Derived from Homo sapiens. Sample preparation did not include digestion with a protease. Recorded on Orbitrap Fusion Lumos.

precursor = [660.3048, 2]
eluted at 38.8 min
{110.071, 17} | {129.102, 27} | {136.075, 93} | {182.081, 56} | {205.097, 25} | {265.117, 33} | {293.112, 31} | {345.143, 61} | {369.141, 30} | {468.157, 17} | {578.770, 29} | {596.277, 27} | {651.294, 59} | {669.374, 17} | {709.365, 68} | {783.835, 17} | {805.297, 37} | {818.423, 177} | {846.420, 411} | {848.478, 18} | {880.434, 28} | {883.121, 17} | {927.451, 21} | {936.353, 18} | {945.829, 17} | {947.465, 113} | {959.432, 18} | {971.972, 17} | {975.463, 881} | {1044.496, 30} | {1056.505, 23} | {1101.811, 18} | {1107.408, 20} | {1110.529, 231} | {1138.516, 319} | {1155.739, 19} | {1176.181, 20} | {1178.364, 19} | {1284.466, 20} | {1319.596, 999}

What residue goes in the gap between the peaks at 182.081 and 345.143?
Measured gap 163.062 versus residue mass 163.063: a match to tyrosine (Y).

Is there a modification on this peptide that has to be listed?
Yes. Present: cyclisation to pyroglutamate on the N-terminus.

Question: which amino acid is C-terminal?
Tyrosine (Y)

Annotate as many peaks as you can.
1319.596 (p), 975.463 (b(8)), 846.420 (b(7)), 1138.516 (b(9)), 1110.529 (a(9)), 818.423 (a(7)), 947.465 (a(8)), 136.075 (immonium Y), 709.365 (b(6)), 345.143 (y(2)), 651.294 (p-H2O^2), 182.081 (y(1)), 265.117 (internal EY-CO), 293.112 (internal EY), 369.141 (b(3)), 880.434 (y(6)), 596.277 (b(5)), 110.071 (immonium H)

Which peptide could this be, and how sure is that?
[-17.0265]-QEQARLHEYY
Conf.: 99%

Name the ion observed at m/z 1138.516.
It is b(9) at m/z 1138.516: the first 9 residues (QEQARLHEY), charge 1+.

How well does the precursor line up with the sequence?
Calc. m/z 660.3044, error +0.6 ppm.

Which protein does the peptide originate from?
Pleckstrin homology domain-containing family M member 1 (PLEKHM1, Q9Y4G2), residues 140 to 149.

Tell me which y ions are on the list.
y1, y2 and y6.